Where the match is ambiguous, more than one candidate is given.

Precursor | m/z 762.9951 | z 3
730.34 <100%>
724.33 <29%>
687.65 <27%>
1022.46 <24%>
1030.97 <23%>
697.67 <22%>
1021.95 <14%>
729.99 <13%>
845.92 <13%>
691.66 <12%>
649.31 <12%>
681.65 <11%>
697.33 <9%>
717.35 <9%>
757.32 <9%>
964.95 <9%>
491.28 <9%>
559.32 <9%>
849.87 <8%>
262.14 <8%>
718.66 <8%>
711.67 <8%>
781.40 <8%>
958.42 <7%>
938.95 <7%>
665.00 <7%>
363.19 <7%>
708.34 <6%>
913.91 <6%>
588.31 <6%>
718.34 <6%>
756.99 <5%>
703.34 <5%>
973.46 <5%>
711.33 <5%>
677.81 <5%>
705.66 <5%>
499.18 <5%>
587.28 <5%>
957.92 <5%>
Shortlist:
1. GADS[+79.9663]GEEKEEGINREDKTDK, probability 99%
Modified residues: phosphorylation on S4
Elemental formula: C87H144N27O43P
Theoretical neutral mass: 2285.9649 Da
Precursor error: -0.6 ppm
Bond coverage: 9 of 19
Neutral mass: 2285.963 Da
Identified fragments:
- 262.14: y2+
- 363.19: y3+
- 491.28: y4+
- 588.31: y10++
- 717.35: y12++
- 781.40: y13++
- 845.92: y14++
- 938.95: y16++
- 1022.46: y17++
- 708.34: y12-H2O++
- 973.46: y17-H3PO4++
- 1030.97: y18-H3PO4++
- 499.18: b6-H3PO4+
- 849.87: b16-H3PO4++
- 913.91: b17-H3PO4++
- 1021.95: b19-H3PO4++
- 730.34: precursor-H3PO4+++
- 756.99: precursor-H2O+++
- 757.32: precursor-NH3+++

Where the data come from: The study's record names Saccharomyces cerevisiae and Homo sapiens. Conditions of this sample: extract: phosphopeptides (Fe(III)-IMAC enrichment). Acquired on Orbitrap Fusion Lumos.